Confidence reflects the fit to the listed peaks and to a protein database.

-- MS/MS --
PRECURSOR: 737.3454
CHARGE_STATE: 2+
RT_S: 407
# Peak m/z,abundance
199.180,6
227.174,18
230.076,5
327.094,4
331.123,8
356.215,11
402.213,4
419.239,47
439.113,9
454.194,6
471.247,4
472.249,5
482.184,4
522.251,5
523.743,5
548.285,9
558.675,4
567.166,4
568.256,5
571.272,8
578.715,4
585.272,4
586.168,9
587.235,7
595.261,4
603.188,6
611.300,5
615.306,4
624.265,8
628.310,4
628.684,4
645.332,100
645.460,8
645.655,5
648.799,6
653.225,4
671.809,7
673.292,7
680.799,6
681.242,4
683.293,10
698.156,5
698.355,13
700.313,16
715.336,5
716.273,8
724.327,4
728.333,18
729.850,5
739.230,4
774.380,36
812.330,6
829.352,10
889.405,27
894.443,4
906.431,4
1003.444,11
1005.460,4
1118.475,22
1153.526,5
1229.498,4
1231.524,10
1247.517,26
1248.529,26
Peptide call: LLEDNDEPEPFR
Match confidence: very strong
Monoisotopic mass: 1472.6783 Da; Precursor error: -1.4 ppm; Share of listed intensity explained: 68%; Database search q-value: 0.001; Observed mass: 1472.676 Da
Annotation: a2 at 199.180, b2 at 227.174, internal DN at 230.076, b3 at 356.215, y3-17 at 402.213, y3 at 419.239, b4 at 471.247, y4 at 548.285, b5-17 at 568.256, y10^2+ at 624.265, y5-17 at 628.310, y5 at 645.332, y11-18^2+ at 671.809, y11^2+ at 680.799, b6-17 at 683.293, b6 at 700.313, prec-18^2+ at 728.333, y6 at 774.380, b7-17 at 812.330, b7 at 829.352, y7 at 889.405, y8 at 1003.444, y9 at 1118.475, y10-18 at 1229.498, y10 at 1247.517, y10 iso1 at 1248.529

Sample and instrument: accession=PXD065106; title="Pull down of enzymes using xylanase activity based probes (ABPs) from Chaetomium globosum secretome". The material is from Chaetomium globosum. Experimental condition: material: secretome; medium: Mandels medium with 10 g/L arabinoxylan; extract: streptavidin bead pull-down, tryptic digest. The protease used was trypsin. The instrument was timsTOF HT.